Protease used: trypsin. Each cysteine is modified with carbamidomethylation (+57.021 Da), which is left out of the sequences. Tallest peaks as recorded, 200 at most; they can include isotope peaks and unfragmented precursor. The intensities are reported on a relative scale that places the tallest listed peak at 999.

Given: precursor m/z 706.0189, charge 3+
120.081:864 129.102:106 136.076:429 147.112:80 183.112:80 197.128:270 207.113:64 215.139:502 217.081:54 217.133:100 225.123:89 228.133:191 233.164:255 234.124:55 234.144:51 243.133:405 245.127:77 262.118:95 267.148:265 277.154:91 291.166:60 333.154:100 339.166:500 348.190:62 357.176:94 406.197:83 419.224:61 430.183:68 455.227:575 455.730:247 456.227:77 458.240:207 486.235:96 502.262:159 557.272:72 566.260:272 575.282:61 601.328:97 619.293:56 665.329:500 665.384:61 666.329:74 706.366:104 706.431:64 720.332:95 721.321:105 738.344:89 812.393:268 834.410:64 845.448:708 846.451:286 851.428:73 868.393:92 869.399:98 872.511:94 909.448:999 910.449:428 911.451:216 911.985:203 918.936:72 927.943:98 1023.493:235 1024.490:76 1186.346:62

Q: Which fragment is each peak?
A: 147.112: y1; 234.144: y2; 291.166: y3; 419.224: y4; 566.260: y5; 665.329: y6; 812.393: y7; 909.448: y8; 455.227: y8(2+); 1023.493: y9; 243.133: b2; 357.176: b3; 575.282: b5; 738.344: b6; 851.428: b7; 129.102: y1-H2O; 502.262: y5-CH4SO; 601.328: y6-CH4SO; 845.448: y8-CH4SO; 225.123: b2-H2O; 339.166: b3-H2O; 486.235: b4-H2O; 557.272: b5-H2O; 720.332: b6-H2O; 721.321: b6-NH3; 215.139: a2; 217.133: PF-CO internal; 228.133: LN internal; 234.124: NF-CO internal; 245.127: PF internal; 262.118: NF internal; 277.154: YL internal; 333.154: NFA internal; 348.190: AYL internal; 406.197: YLE internal; 458.240: NPFV internal; 619.293: PFVM[+15.9949]Q internal; 120.081: imm. F; 136.076: imm. Y; 455.730: y8(2+) iso1; 456.227: y8(2+) iso2; 666.329: y6 iso1; 846.451: y8-CH4SO iso1; 910.449: y8 iso1; 911.451: y8 iso2; 1024.490: y9 iso1

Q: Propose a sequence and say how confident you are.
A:
#1 ELNFAYLEINPFVM[+15.9949]QGSK [99%]

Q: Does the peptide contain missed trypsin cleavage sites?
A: None.

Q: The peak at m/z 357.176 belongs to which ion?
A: mz=357.176; ion=b3; description=the first 3 residues (ELN), charge 1+

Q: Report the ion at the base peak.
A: The ion at m/z 909.448 is y8, corresponding to the last 8 residues (PFVMQGSK), charge 1+.

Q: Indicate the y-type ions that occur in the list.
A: y1, y2, y3, y4, y5, y6, y7, y8 and y9.